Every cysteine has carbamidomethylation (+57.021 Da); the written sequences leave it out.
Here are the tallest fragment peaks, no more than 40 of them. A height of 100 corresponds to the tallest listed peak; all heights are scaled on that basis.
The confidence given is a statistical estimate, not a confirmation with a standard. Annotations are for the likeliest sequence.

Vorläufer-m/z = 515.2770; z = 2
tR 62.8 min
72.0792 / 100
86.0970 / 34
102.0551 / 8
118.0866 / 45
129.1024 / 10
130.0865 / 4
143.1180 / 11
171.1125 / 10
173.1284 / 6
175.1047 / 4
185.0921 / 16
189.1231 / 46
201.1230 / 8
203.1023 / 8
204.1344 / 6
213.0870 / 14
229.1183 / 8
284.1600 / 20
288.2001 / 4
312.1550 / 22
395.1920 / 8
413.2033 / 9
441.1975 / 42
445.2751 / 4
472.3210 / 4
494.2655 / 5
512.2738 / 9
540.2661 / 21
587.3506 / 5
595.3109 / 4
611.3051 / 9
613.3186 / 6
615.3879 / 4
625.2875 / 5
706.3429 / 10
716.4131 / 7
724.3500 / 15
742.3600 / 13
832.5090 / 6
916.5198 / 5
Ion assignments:
  118.09 y1
  189.12 y2
  203.10 b2
  613.32 b6
  742.36 b7
  171.11 y2-18
  185.09 b2-18
  284.16 b3-18
  595.31 b6-18
  724.35 b7-18
  175.10 a2
  173.13 int(TV-28)
  201.12 int(TV)
  213.09 int(PD)
  229.12 int(VE)
  312.16 int(VPD)
  413.20 int(TVPD)
  441.20 int(PDVE)
  540.27 int(PDVEV)
  611.31 int(PDVEVA)
  72.08 immonium V
  102.06 immonium E
Best match: TTVPDVEVAV
Conf.: 99%
Competing matches: nothing close
Modifications: none
Mass error: +0.4 ppm
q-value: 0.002
Taxon: Sordaria macrospora
Cleavage: one end was not made by the enzyme

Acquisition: The sample was taken from Sordaria macrospora. Sample conditions: strain: R19027 (wild type); genotype: wild type; genome: PRJNA391581; material: mycelium; time: 7 days; medium: BMM liquid medium; method: trypsin digestion, pH 8. Digestion enzyme: trypsin.